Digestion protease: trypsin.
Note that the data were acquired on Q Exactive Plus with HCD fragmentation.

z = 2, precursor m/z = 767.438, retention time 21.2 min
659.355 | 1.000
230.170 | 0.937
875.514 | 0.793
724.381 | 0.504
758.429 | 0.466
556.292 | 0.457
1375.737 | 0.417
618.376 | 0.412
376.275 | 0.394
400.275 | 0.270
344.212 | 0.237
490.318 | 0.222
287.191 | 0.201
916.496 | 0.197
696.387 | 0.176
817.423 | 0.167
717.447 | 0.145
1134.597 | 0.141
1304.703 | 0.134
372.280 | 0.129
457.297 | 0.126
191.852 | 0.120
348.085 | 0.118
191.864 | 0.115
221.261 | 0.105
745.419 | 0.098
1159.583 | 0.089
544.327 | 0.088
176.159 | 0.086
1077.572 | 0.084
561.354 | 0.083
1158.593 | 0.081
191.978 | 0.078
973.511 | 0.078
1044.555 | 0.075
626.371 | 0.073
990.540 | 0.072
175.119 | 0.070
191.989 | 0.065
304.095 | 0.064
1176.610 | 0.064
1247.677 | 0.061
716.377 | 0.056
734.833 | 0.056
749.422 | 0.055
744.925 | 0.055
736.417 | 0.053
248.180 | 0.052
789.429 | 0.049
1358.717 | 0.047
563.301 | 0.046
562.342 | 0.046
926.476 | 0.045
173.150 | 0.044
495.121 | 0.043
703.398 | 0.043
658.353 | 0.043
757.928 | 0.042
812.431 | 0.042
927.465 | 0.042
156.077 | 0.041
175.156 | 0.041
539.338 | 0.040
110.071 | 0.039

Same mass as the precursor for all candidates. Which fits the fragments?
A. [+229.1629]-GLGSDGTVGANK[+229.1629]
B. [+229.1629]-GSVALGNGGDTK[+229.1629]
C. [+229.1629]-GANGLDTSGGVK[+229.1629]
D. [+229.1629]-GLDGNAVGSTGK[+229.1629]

[+229.1629]-GLGSDGTVGANK[+229.1629], candidate A.

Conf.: very strong, 99%
Peak annotations: intact tag (230.17), b1 (287.19), a2 (372.28), y1 (376.28), b2 (400.28), b3 (457.30), y2 (490.32), b4 (544.33), y3 (561.35), y4 (618.38), b5 (659.36), b6 (716.38), y5 (717.45), prec-H2O 2+ (758.43), a7 (789.43), b7 (817.42), y7 (875.51), b8 (916.50), b9 (973.51), y8 (990.54), b10 (1044.56), y9 (1077.57), y10 (1134.60), b11 (1158.59), y11 (1247.68)